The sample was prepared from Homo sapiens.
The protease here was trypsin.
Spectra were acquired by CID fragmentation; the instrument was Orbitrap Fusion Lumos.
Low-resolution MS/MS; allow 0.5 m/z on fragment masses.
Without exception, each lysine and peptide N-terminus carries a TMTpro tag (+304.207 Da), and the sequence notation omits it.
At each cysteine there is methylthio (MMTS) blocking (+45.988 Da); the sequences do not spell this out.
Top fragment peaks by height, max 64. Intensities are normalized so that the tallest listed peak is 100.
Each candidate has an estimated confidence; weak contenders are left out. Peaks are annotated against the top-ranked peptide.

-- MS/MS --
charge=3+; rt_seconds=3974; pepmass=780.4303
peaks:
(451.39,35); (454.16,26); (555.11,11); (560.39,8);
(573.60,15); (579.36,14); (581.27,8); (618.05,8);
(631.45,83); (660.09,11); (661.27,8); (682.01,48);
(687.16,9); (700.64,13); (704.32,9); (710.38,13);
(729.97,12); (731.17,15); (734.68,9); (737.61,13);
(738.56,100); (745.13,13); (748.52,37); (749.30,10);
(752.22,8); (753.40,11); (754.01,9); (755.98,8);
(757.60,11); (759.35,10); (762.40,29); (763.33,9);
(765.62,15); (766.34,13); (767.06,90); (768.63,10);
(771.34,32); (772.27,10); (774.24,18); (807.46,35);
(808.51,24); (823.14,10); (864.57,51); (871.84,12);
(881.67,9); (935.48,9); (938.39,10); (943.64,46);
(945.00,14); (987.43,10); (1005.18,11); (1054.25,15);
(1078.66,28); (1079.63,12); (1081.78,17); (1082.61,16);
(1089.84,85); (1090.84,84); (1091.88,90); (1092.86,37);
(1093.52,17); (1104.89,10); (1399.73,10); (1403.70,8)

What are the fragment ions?
738.56: b7++ | 767.06: b8++ | 631.45: b5++ | 864.57: y5 | 682.01: b6++ | 943.64: y11++ | 807.46: y4 | 451.39: y1 | 1078.66: y7 | 454.16: b1 | 579.36: y2 | 945.00: b11++ | 710.38: y3 | 1079.63: y7 isotope

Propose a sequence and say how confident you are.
{"CPYKDTLGPMQK": "very high"}

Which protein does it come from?
Eukaryotic translation initiation factor 3 subunit G (EIF3G, O75821), residues 169 to 180.

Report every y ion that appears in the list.
y1, y2, y3, y4, y5, y7 and y11.

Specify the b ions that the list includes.
b1, b5, b6, b7, b8 and b11.

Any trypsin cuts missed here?
Yes, 1; the enzyme did not cut after K4.